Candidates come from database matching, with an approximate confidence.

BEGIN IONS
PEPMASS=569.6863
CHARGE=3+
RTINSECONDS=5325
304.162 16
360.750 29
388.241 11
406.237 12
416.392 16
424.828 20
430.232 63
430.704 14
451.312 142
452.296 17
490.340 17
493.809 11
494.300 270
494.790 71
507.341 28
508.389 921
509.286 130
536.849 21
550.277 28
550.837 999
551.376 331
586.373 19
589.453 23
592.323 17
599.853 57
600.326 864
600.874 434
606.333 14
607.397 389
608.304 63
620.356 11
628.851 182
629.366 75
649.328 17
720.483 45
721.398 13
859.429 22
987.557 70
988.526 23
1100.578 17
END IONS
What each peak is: 451.312: y1 | 607.397: y3 | 720.483: y4 | 360.750: y4^2 | 592.323: b2 | 649.328: b3 | 987.557: b6
Peptide: [TMTpro]-TWGPLQIVGK[TMTpro]
Est. probability: 0.90
Mods: a TMTpro tag on the N-terminus and a TMTpro tag on K10
Error: -0.3 ppm
Matched intensity: 13%
Protein: exo-alpha-sialidase (KY5_2262c, A0A291Q664)
Position in protein: 62-71
Organism: Streptomyces formicae
Measured neutral mass: 1706.037 Da
Order not fixed by the main ion series: T1-W2, P4-Q6, V8-G9

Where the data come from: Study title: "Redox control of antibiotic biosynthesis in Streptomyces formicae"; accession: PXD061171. Source species: Streptomyces formicae. Conditions of this sample: material: whole-cell biomass; medium: SFM agar; time: 5 days growth. The proteins underwent trypsin digestion. Setup: Orbitrap Eclipse, CID.